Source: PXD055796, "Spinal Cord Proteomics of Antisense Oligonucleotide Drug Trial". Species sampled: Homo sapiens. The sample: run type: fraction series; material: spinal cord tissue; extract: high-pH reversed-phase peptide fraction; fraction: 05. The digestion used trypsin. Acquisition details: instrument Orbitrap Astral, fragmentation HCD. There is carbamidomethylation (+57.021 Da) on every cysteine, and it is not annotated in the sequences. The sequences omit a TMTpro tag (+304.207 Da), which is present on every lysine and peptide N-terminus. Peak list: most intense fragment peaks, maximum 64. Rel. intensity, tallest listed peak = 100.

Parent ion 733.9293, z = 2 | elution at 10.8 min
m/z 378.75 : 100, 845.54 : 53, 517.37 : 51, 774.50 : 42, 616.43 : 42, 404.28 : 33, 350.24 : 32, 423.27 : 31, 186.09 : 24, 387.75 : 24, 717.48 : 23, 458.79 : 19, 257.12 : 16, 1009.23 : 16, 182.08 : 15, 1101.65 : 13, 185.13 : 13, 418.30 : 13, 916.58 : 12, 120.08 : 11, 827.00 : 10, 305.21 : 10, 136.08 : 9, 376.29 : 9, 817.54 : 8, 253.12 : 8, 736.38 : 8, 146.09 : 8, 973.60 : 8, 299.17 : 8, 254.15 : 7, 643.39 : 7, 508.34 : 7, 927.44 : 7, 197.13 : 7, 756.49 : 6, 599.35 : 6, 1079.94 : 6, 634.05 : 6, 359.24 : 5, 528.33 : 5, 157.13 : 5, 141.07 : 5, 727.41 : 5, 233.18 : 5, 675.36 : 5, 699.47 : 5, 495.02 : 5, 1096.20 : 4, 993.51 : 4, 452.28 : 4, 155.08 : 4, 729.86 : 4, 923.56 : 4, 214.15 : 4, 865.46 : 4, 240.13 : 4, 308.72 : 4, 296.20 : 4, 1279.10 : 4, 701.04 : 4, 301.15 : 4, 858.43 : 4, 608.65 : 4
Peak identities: 182.08 -> y1, 253.12 -> y2, 404.28 -> b1, 517.37 -> b2, 616.43 -> b3, 717.48 -> b4, 774.50 -> b5, 845.54 -> b6, 916.58 -> b7, 973.60 -> b8, 1101.65 -> b9, 699.47 -> b4-H2O, 756.49 -> b5-H2O, 376.29 -> a1, 817.54 -> a6, 257.12 -> int(AGQ), 299.17 -> int(GQI), 301.15 -> int(TGAA), 136.08 -> immonium Y, 305.21 -> intact tag
First choice: VLVTGAAGQIAY, high, 99%
Elemental formula: C61[13C]7H112N14[15N]2O19 | Calculated monoisotopic mass: 1465.8465 Da | Mass error: -1.7 ppm | Intensity explained: 45% | Bond coverage: 11 of 11 | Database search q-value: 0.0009 | Protein: Malate dehydrogenase, cytoplasmic (MDH1, P40925)